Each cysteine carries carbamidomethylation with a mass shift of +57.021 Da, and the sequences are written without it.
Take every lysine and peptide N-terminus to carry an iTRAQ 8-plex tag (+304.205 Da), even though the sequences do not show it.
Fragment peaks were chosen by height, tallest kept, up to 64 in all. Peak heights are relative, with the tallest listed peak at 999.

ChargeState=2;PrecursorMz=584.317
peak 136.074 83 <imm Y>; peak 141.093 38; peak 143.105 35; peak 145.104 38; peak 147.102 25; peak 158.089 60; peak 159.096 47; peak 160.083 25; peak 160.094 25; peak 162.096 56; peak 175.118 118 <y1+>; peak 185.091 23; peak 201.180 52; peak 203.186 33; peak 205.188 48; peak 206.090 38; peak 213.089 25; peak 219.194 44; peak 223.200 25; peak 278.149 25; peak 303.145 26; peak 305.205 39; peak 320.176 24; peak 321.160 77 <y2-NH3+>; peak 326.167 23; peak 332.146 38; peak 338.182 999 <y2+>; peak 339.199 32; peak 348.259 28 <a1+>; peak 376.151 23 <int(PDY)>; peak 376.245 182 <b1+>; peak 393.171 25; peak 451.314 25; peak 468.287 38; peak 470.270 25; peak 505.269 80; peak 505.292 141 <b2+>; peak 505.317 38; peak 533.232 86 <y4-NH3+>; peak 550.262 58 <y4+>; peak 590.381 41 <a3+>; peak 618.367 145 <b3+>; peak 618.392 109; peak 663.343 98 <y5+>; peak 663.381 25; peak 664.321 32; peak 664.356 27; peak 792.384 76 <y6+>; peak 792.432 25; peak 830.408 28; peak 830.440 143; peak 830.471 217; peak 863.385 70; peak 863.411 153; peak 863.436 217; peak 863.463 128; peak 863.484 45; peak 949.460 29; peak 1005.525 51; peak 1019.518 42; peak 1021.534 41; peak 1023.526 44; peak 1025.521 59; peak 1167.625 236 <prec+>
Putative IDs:
  AELPDYR (98%)
Modified residues: only the fixed ones; Chemical formula: C45[13C]7H82N13[15N]O16; Calculated mass: 1166.6238 Da; Intensity explained: 48%; Cleavages seen: 5 of 6; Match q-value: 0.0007; Neutral mass: 1166.619 Da

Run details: Sample organism: Felis catus. Sample details: time: 7 days post-infection. Proteins were subjected to digestion with trypsin. The instrument in this experiment was TripleTOF 5600.